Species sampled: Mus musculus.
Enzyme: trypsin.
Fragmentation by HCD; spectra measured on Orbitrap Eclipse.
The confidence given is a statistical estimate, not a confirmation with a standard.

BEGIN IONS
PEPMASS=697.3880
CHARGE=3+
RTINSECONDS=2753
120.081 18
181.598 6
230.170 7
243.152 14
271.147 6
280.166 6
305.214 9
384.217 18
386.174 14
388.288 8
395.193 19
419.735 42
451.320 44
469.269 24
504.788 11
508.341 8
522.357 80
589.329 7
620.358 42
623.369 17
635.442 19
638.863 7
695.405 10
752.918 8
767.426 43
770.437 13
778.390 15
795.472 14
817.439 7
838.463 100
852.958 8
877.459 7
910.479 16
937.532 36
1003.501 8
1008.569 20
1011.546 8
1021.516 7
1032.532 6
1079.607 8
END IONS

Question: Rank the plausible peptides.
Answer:
  [TMTpro]-SVEFAVAATDC[Carbamidomethyl]IAK[TMTpro]: 0.99

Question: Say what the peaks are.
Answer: imm. F 120.081, tag ion 305.214, y1 451.320, y2 522.357, b3 620.358, y3 635.442, b4 767.426, y4 795.472, b5 838.463, b6 937.532, b7 1008.569, y6 1011.546, b8 1079.607

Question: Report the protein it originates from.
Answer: Alpha-2-HS-glycoprotein (AHSG, P12763, Bos taurus), residues 198 to 211.

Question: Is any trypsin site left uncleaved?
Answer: None were missed.

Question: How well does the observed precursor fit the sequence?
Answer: The error is +2.2 ppm, given a calculated m/z of 697.3864.

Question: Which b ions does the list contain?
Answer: b3, b4, b5, b6, b7 and b8.